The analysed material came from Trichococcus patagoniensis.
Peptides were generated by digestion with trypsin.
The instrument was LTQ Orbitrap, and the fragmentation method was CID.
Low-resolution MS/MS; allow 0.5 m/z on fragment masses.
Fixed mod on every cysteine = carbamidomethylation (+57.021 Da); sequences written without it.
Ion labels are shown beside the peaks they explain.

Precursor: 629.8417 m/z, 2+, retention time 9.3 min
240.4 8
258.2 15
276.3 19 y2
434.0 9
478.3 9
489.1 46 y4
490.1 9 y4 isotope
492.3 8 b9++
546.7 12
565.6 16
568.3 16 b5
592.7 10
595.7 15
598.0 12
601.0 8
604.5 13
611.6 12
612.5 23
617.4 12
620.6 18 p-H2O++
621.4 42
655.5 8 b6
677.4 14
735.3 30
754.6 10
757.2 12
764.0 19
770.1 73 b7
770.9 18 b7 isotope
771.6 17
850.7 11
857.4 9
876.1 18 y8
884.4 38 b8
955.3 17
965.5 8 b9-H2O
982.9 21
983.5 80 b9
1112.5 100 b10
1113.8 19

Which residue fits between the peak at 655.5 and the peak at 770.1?
For a gap of 114.6, the match is aspartate (D), with residue mass 115.0.

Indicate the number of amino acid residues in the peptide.
A total of 11 residues.

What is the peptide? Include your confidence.
IIRNASDNVEK
Assignment confidence: 99%
Could also be: none

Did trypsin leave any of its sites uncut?
The chain stayed uncut after R3, which makes 1.

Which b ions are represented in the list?
b5, b6, b7, b8, b9 and b10.

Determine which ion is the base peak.
m/z 1112.5, ion b10, the first 10 residues (IIRNASDNVE), charge 1+.

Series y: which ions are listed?
y2, y4 and y8.